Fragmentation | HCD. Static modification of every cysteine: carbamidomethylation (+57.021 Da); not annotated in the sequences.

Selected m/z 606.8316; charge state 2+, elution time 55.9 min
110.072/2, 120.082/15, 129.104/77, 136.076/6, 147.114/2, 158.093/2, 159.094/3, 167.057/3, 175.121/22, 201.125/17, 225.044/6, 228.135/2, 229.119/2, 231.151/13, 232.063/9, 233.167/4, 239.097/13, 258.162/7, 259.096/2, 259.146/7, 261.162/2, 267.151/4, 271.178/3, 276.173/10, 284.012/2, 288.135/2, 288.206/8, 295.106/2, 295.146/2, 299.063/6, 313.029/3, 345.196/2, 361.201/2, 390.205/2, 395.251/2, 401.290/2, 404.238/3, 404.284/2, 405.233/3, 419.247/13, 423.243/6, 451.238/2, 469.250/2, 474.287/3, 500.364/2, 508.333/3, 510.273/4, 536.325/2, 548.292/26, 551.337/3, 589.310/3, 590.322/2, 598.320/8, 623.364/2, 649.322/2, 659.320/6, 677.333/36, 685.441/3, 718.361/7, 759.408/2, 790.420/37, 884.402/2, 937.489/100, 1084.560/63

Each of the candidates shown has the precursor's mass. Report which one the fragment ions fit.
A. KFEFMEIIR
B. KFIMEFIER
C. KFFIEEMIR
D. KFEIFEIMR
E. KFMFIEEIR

Which one? C, KFFIEEMIR. Count of matched b and y ions: 7 for A, 5 for B, 12 for C, 7 for D and 6 for E.

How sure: confident, 99%
Interpreted peaks: y1+ (175.121), y2+ (288.206), y3+ (419.247), y4+ (548.292), y5+ (677.333), y6+ (790.420), y7+ (937.489), y7++ (469.250), y8+ (1084.560), b2+ (276.173), b3+ (423.243), b4+ (536.325), y1-NH3+ (158.093), y2-NH3+ (271.178), y5-H2O+ (659.320), b2-H2O+ (258.162), b2-NH3+ (259.146), b3-H2O+ (405.233), a3+ (395.251), a4+ (508.333), precursor-NH3++ (598.320), internal-FI-CO (233.167), internal-EE (259.096), internal-FI (261.162), internal-FF-CO (267.151), internal-FF (295.146), internal-FIE (390.205), immonium F (120.082)